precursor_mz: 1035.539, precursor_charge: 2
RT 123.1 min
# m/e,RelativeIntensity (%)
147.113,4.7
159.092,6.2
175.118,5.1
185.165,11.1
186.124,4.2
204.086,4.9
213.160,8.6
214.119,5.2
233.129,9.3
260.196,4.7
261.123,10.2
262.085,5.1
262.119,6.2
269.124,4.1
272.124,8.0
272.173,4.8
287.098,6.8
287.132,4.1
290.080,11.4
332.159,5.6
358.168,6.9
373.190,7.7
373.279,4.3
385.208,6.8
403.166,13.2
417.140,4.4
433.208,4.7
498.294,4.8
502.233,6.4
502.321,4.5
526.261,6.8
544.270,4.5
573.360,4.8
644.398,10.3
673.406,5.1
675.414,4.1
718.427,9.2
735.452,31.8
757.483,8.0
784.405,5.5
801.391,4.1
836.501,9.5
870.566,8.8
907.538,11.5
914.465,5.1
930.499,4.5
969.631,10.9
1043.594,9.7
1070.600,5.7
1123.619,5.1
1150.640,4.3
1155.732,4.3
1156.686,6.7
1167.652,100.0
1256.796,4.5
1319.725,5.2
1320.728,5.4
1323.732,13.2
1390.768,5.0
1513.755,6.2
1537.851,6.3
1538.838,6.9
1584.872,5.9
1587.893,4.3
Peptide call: FNDGVFAYIIQENLWLK (confidence 0.90)
Molecular formula: C100H144N22O26 | Intensity explained: 14% | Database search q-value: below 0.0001 | Source protein: Calicin (JEQ12_009030, A0A6P7DQ58) | Organism: Ovis aries | Stretches of unproven order: F1-N2, D3-V5, Q11-E12, N13-W15
Ion assignments: 147.113 -> y1 | 159.092 -> imm. W | 260.196 -> y2 | 262.119 -> b2 | 417.140 -> b4-NH3 | 673.406 -> y5 | 930.499 -> y7 | 1043.594 -> y8 | 1156.686 -> y9 | 1319.725 -> y10 | 1320.728 -> y10 isotope | 1390.768 -> y11 | 1537.851 -> y12

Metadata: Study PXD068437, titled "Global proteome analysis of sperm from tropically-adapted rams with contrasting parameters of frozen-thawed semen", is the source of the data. Organism: Ovis aries. The sample: strain: hair sheep. Protein digestion was performed with trypsin. Source instrument: Q Exactive Plus.